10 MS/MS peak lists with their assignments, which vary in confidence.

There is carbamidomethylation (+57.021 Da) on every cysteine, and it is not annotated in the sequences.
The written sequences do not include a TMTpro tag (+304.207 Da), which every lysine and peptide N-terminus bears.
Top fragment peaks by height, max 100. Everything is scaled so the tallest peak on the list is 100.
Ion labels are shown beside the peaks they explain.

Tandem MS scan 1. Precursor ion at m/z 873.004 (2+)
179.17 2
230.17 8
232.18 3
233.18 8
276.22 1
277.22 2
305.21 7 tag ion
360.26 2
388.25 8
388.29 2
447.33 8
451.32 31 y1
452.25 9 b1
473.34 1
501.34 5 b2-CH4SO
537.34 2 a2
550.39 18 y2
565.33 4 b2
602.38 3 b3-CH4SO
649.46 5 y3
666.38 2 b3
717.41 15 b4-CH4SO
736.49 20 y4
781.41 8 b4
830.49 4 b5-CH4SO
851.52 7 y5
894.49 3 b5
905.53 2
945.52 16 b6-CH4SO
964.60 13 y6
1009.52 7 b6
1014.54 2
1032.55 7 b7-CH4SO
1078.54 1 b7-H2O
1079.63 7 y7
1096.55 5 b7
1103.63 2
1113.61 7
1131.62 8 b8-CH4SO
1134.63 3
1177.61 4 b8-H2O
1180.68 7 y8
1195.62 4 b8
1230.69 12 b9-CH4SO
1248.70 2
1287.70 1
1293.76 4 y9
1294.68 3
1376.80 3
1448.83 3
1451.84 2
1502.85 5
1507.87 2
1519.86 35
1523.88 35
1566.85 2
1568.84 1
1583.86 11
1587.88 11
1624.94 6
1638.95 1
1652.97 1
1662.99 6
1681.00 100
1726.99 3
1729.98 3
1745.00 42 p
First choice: M(ox)ITDLDSVVK
P(correct): 0.99
Theoretical neutral mass: 1743.9938 Da
Taxon: Python bivittatus
Precursor neutral mass: 1743.993 Da
Residues the ladder does not order: none

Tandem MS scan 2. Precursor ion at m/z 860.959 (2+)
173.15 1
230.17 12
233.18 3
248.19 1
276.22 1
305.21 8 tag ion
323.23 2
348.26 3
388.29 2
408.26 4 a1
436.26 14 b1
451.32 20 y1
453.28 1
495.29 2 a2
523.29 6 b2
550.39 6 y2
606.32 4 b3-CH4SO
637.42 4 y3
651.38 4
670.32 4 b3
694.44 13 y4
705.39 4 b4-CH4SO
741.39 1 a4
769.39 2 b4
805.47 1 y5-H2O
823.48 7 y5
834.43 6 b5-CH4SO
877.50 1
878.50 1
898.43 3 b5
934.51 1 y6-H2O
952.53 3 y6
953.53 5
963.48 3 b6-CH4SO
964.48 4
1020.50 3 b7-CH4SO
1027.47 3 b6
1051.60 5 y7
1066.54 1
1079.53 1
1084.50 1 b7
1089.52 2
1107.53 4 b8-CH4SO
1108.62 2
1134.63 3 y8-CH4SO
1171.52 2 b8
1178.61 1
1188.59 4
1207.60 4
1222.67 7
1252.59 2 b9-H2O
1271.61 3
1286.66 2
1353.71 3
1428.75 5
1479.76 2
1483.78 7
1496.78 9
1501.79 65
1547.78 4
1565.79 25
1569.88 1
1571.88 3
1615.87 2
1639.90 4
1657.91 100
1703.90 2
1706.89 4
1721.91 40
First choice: MSM(ox)VEEGSVK
P(correct): 0.99
Theoretical neutral mass: 1719.9032 Da
Taxon: Python bivittatus
Precursor neutral mass: 1719.903 Da
Residues the ladder does not order: none

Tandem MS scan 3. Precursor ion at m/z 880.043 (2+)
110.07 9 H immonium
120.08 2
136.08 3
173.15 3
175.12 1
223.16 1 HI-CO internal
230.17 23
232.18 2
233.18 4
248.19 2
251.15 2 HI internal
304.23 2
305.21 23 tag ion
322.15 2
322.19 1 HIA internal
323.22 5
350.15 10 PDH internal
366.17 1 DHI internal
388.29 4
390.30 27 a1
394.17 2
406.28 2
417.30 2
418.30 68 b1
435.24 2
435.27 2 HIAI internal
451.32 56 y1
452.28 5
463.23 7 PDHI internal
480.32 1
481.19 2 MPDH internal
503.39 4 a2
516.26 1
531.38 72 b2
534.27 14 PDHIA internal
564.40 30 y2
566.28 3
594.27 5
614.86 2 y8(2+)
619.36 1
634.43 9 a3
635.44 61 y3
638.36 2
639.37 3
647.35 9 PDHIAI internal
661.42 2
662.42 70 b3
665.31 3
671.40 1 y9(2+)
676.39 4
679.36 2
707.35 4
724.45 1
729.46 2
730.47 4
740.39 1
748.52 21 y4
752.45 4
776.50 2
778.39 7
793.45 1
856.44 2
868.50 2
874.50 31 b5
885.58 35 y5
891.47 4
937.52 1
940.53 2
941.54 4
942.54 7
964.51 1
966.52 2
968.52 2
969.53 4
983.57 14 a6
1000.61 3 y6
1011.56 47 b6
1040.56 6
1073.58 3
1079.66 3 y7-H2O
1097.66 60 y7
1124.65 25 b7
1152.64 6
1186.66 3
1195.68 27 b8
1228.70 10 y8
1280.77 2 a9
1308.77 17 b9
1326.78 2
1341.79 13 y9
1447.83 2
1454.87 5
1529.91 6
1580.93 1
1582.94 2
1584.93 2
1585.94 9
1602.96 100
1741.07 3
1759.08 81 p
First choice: ILMPDHIAIK
P(correct): 0.99
Theoretical neutral mass: 1758.0723 Da
Taxon: Python bivittatus
Precursor neutral mass: 1758.071 Da
Residues the ladder does not order: none

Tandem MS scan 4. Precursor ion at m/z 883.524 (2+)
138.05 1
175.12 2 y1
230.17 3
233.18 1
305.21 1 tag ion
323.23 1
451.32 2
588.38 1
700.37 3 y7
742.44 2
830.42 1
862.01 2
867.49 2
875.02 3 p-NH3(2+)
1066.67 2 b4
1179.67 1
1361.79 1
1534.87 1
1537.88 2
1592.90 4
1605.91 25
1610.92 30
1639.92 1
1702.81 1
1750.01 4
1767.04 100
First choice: TKVEAPATQGR
P(correct): 0.60
Next best: none of these (confidence 0.40)
Precursor neutral mass: 1765.033 Da

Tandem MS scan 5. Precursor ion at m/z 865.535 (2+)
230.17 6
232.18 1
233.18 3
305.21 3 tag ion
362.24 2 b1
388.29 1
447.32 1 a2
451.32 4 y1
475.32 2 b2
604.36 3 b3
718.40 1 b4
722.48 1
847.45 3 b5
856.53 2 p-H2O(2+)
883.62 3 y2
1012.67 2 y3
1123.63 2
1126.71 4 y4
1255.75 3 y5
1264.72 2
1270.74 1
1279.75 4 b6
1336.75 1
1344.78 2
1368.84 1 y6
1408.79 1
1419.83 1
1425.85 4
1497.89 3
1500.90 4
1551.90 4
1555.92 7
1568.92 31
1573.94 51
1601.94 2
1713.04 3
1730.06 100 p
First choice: GIENEKK
P(correct): 0.90
Theoretical neutral mass: 1729.0556 Da
Taxon: Python bivittatus
Precursor neutral mass: 1729.055 Da
Residues the ladder does not order: none

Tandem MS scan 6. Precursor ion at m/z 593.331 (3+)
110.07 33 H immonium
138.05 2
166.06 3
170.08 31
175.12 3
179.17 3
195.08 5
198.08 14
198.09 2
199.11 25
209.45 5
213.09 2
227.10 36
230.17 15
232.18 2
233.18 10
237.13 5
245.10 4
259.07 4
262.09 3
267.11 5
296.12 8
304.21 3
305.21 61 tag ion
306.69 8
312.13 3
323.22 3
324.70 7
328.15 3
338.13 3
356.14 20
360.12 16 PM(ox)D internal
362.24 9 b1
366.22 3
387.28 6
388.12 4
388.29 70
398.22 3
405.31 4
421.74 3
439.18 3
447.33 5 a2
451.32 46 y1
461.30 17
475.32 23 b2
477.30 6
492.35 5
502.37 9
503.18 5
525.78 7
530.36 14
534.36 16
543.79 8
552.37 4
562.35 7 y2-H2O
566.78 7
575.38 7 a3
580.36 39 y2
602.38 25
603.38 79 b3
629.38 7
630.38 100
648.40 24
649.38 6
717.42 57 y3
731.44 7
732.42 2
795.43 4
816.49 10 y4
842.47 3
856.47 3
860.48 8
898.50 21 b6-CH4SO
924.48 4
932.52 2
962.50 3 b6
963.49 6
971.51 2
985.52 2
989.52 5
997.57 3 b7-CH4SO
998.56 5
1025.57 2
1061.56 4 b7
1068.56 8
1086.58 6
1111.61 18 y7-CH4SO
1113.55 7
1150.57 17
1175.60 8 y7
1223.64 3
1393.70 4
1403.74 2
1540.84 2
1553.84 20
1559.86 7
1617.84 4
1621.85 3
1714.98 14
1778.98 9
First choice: GLQPM(ox)DVHEK
P(correct): 0.99
Theoretical neutral mass: 1776.9690 Da
Taxon: Python bivittatus
Precursor neutral mass: 1776.971 Da
Residues the ladder does not order: P4-D6

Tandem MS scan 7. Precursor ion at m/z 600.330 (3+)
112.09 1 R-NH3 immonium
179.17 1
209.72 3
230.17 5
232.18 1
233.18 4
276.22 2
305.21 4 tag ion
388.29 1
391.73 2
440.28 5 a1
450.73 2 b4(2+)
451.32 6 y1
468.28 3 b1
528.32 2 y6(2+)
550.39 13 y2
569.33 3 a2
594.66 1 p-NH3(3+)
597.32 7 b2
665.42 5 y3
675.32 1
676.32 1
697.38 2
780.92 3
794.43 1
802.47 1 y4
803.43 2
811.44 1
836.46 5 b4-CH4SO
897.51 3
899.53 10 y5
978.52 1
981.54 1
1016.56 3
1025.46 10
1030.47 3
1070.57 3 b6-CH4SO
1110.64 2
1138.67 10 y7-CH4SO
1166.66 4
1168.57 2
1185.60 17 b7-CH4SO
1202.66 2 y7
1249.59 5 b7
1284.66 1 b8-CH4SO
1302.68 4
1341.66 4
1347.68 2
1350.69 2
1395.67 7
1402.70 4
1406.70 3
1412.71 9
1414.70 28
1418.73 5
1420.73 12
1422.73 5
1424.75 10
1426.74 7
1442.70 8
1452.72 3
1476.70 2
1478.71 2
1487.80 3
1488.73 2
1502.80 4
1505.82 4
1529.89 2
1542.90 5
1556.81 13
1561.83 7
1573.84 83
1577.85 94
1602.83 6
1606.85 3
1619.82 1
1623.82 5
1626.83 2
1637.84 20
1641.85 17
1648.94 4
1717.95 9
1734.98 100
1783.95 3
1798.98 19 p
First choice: YEM(ox)RPHDVK
P(correct): 0.90
Theoretical neutral mass: 1797.9693 Da
Taxon: Python bivittatus
Precursor neutral mass: 1797.968 Da
Residues the ladder does not order: none

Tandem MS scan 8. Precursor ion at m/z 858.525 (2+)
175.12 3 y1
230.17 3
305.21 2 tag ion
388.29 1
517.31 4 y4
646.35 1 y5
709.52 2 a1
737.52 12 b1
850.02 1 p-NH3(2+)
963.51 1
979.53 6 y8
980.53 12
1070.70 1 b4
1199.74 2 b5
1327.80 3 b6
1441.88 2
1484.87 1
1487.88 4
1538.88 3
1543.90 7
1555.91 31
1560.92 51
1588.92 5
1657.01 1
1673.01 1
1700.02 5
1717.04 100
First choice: KPHVEQITR
P(correct): 0.90
Theoretical neutral mass: 1715.0339 Da
Taxon: Python bivittatus
Precursor neutral mass: 1715.035 Da
Residues the ladder does not order: P2-V4, I7-T8

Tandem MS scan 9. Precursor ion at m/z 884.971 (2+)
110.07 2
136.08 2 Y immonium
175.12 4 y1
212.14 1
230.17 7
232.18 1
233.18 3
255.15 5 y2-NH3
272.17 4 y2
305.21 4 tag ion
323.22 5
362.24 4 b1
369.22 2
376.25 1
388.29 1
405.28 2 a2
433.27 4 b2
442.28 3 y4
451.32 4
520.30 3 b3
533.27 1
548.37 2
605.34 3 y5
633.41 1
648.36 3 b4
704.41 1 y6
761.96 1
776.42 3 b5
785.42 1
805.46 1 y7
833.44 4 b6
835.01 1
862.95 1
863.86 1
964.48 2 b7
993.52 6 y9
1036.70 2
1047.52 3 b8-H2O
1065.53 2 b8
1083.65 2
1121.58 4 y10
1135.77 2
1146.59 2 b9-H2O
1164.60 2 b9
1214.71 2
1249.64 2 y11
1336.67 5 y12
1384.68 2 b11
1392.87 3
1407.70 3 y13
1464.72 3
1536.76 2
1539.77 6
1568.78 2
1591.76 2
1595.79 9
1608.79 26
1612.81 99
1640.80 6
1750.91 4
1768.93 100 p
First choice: GASQQGMTVYGLPR
P(correct): 0.99
Theoretical neutral mass: 1767.9262 Da
Taxon: Python bivittatus
Precursor neutral mass: 1767.927 Da
Residues the ladder does not order: none

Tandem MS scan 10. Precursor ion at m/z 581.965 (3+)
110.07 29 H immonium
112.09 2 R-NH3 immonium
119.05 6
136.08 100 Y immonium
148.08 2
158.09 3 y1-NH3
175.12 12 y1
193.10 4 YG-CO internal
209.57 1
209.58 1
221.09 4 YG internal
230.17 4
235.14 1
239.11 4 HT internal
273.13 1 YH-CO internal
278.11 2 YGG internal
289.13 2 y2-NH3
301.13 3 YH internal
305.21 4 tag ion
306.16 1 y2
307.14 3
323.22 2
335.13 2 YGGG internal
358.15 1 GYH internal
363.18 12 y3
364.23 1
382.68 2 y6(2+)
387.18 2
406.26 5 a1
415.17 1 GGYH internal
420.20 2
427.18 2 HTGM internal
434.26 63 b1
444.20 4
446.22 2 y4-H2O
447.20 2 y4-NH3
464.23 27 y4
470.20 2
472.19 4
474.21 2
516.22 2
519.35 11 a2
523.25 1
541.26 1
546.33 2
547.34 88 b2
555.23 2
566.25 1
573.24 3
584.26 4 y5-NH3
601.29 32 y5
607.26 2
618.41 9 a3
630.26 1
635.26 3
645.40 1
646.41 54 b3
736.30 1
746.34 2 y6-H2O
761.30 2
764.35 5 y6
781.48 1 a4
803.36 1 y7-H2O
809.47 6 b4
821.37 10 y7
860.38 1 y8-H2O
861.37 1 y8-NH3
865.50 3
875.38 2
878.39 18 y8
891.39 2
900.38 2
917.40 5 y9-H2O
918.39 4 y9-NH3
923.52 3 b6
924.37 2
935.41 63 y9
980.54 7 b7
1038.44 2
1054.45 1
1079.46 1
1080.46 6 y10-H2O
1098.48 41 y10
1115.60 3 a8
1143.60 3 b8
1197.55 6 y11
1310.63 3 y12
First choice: ELVYGGGYHTGMR
P(correct): 0.99
Theoretical neutral mass: 1742.8735 Da
Taxon: Python bivittatus
Precursor neutral mass: 1742.873 Da
Residues the ladder does not order: none

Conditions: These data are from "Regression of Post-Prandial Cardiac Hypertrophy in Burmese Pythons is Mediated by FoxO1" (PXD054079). The sample was sourced from Python bivittatus. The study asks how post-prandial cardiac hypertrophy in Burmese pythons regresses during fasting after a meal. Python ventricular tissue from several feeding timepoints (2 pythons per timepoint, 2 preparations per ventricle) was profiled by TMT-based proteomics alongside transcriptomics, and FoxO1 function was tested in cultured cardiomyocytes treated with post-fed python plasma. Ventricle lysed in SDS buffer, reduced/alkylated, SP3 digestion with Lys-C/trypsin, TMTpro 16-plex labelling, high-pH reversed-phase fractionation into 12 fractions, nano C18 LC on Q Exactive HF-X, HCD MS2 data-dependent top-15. Cleavage enzyme: trypsin. Run on Q Exactive HF-X. Fragments with a clear isotope pattern were recalculated as singly charged ions.